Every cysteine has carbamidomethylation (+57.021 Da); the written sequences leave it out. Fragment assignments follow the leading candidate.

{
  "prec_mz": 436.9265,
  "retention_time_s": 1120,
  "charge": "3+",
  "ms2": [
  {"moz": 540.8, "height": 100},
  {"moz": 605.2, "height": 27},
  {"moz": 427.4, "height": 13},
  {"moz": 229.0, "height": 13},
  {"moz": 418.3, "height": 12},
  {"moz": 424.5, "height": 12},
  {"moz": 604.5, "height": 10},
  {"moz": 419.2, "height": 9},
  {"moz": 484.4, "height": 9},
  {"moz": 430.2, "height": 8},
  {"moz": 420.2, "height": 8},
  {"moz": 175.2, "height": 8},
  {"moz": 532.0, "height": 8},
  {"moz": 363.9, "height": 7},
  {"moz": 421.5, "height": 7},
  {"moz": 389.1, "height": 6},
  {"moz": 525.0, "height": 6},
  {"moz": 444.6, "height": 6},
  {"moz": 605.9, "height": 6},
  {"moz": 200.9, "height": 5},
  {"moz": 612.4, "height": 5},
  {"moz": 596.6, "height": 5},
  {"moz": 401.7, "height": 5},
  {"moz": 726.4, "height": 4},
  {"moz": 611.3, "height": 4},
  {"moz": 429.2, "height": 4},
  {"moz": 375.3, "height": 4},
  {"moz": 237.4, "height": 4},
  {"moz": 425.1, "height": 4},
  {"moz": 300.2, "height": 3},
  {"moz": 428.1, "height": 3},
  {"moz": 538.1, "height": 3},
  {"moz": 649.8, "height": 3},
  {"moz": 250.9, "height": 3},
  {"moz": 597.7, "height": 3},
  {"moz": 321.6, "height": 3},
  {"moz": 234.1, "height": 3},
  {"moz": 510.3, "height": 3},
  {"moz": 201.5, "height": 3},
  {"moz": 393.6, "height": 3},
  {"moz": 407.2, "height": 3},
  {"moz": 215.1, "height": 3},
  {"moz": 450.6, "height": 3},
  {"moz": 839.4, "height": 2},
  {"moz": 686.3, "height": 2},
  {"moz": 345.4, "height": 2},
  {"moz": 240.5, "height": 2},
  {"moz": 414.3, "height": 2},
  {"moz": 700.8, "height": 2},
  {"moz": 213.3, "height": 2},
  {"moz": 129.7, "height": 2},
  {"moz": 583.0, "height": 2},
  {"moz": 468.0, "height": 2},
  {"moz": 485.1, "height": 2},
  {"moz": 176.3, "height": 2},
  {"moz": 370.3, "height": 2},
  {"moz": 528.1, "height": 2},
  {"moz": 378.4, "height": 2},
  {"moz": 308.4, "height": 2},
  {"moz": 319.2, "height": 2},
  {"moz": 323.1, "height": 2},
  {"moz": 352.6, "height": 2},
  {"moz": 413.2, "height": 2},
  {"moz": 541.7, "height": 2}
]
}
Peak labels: 229.0: b2, 484.4: y8 2+, 540.8: y9 2+, 605.2: y10 2+, 612.4: y5, 726.4: y6, 839.4: y7
Candidates, best first:
1) VEIQLNSIHKK: 0.99
PTMs: none; Chemical formula: C58H101N17O17; Explained intensity: 40%; Backbone bonds with an ion: 6 of 10; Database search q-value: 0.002; Protein's organism: Trichococcus patagoniensis; Order taken from the database: S7-K11

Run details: Organism(s): Trichococcus patagoniensis. The sample: strain: DSM 18806T; material: cells; treatment: growth at 30 °C; extract: French press lysate, in-gel tryptic digest; fraction: gel slice b. Digestion was done with trypsin. The peptide ions were fragmented by CID; the mass spectrometer was LTQ Orbitrap. Expect fragment mass errors of up to 0.5 m/z.